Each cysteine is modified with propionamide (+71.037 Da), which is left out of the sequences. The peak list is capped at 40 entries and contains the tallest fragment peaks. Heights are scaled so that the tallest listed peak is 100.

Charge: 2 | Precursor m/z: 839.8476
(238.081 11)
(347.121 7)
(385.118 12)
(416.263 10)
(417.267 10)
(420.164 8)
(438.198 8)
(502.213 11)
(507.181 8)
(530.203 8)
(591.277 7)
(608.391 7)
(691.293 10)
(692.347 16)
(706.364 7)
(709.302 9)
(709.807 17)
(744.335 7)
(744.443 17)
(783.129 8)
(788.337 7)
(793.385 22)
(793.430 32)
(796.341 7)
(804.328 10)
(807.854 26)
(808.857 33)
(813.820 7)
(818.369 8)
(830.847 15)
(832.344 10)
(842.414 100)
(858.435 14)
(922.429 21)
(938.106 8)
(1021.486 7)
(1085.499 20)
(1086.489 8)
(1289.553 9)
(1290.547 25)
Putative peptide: SCQGM[Oxidation]YETM[Oxidation]EQLR
Assignment confidence: very strong
Elemental formula: C66H107N19O26S3; Calculated monoisotopic mass: 1677.6797 Da; Precursor error: +0.6 ppm; Backbone bonds with an ion: 8 of 12; Protein's organism: Homo sapiens; Residues the ladder does not order: G4-M5, M9-E10, Q11-R13
Fragment assignments:
(238.081 11) <unassigned>
(347.121 7) <unassigned>
(385.118 12) <unassigned>
(416.263 10) <y3>
(417.267 10) <unassigned>
(420.164 8) <unassigned>
(438.198 8) <unassigned>
(502.213 11) <unassigned>
(507.181 8) <unassigned>
(530.203 8) <b5-CH4SO>
(591.277 7) <unassigned>
(608.391 7) <unassigned>
(691.293 10) <unassigned>
(692.347 16) <y5>
(706.364 7) <unassigned>
(709.302 9) <y11++>
(709.807 17) <unassigned>
(744.335 7) <unassigned>
(744.443 17) <unassigned>
(783.129 8) <unassigned>
(788.337 7) <unassigned>
(793.385 22) <y6>
(793.430 32) <unassigned>
(796.341 7) <y12++>
(804.328 10) <unassigned>
(807.854 26) <precursor-CH4SO++>
(808.857 33) <unassigned>
(813.820 7) <unassigned>
(818.369 8) <unassigned>
(830.847 15) <precursor-H2O++>
(832.344 10) <unassigned>
(842.414 100) <unassigned>
(858.435 14) <y7-CH4SO>
(922.429 21) <y7>
(938.106 8) <unassigned>
(1021.486 7) <unassigned>
(1085.499 20) <y8>
(1086.489 8) <unassigned>
(1289.553 9) <y10>
(1290.547 25) <unassigned>

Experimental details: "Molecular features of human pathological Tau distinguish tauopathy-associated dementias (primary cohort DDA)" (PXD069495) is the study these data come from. The sample was sourced from Homo sapiens. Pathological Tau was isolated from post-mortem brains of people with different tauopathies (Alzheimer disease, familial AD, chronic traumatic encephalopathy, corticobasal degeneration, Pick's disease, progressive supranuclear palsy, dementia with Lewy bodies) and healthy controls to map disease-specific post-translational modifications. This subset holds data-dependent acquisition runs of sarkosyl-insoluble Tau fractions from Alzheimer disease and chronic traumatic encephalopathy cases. Conditions of this sample: material: cerebral cortex; clinical group: chronic traumatic encephalopathy; extract: sarkosyl-insoluble fraction. The proteins underwent trypsin digestion. The spectra were recorded on timsTOF Pro.